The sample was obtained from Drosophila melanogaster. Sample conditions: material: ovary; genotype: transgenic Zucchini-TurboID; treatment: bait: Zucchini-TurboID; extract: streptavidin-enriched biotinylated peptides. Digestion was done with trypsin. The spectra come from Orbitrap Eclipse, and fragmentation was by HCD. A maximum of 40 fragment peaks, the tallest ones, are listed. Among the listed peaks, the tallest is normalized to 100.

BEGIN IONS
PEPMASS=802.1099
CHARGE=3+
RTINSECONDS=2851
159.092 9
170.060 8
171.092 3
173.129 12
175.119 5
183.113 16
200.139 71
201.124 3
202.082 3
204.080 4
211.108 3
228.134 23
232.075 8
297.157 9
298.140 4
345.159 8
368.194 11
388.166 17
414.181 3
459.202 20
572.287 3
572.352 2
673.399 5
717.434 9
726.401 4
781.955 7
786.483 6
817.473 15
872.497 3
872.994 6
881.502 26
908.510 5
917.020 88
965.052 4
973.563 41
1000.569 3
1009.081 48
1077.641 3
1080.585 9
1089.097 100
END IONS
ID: [+57.0215]-GLC[+57.0215]AIAQAESLRYKLTGGLAVR, 65%
Labelled peaks:
y1+: 175.119
y6+: 572.352
y7+: 673.399
y8+: 786.483
y10+: 1077.641
y13++: 717.434
y14++: 781.955
y15++: 817.473
y16++: 881.502
y17++: 917.020
y18++: 973.563
y19++: 1009.081
y20++: 1089.097
y20+++: 726.401
b2+: 228.134
b3+: 388.166
b4+: 459.202
b5+: 572.287
y16-H2O++: 872.497
y16-NH3++: 872.994
y17-NH3++: 908.510
y18-NH3++: 965.052
y19-NH3++: 1000.569
y20-NH3++: 1080.585
a2+: 200.139
int(SL-CO): 173.129
int(SL-H2O): 183.113
int(SL): 201.124
int(C[+57.0215]A-CO): 204.080
int(C[+57.0215]A): 232.075
int(LC[+57.0215]A): 345.159